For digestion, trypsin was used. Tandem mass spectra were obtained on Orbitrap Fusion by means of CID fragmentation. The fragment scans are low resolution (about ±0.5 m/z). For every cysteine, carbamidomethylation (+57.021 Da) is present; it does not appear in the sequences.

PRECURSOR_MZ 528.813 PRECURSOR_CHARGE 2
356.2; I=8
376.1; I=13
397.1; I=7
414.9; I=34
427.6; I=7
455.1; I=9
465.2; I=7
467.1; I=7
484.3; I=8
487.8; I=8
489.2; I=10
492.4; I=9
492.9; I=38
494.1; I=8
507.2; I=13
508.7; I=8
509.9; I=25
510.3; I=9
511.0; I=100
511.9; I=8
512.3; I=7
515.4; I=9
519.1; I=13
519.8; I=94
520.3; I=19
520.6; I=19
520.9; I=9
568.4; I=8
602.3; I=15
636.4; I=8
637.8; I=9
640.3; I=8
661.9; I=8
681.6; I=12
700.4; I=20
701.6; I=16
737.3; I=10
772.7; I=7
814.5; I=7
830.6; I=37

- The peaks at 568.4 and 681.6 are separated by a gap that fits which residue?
  The observed gap, 113.2, agrees with the residue mass of leucine or isoleucine (L/I), 113.1.

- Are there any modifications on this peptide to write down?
  No modifications to list.

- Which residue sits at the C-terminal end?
  Arginine (R)

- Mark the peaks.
  y_3+ +SNR at 376.1 | y_4+ +L at 489.2 | y_5+ +L at 602.3 | b_5+ at 356.2 | b_6+ +V at 455.1 | b_7+ +L at 568.4 | b_8+ +L at 681.6 | p-H2O++ at 519.8

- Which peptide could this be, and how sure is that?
  #1 VGGAAVLLSNR (0.99)

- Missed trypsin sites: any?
  No, none.

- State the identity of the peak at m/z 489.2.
  The identity of the m/z 489.2 peak is y_4+: the last 4 residues (LSNR), charge 1+.